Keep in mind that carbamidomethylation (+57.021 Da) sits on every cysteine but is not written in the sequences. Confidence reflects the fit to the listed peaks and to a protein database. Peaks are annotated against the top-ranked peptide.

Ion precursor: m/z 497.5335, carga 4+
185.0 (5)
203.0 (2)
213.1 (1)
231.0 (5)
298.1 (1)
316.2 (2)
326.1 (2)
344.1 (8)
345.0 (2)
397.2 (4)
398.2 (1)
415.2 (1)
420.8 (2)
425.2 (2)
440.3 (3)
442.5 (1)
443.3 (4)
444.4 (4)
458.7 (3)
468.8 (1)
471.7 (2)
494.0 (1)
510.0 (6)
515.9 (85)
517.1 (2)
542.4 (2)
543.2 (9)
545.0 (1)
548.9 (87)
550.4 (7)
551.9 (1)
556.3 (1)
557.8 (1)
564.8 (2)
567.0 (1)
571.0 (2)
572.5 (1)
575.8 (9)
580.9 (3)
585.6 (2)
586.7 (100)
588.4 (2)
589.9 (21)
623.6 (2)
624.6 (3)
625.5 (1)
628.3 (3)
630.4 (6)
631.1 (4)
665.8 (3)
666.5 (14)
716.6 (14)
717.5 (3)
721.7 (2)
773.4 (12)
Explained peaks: y10(2+) 550.4 | y11(2+) 630.4 | y13(2+) 716.6 | y14(2+) 773.4 | y14(3+) 515.9 | y15(3+) 548.9 | y16(3+) 586.7 | b2 231.0 | b3 344.1 | b4 443.3 | b3-H2O 326.1 | a2 203.0
Assignment: DDLVLTACLAASRKRKGL, 99%
Modifications: only the fixed ones; Molecular formula: C84H151N27O26S; Calculated mass: 1986.1044 Da; Mass error: +0.2 ppm; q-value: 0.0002; Source protein: Plasma membrane ATPase 1 (pma1, P09627); Position in protein: 400-417; Protein's organism: Schizosaccharomyces pombe; Measured neutral mass: 1986.105 Da

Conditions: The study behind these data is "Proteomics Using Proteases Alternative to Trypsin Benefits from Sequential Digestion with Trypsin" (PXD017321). The sample was taken from Schizosaccharomyces pombe OY26. Recorded for this sample: strain: oy26; material: whole cell lysate; extract: in-gel digest with AspN. Peptides were produced with Asp-N as the protease. Instrument: LTQ Orbitrap Elite (fragmentation by CID). Fragments were measured at unit resolution, so match them within 0.5 m/z.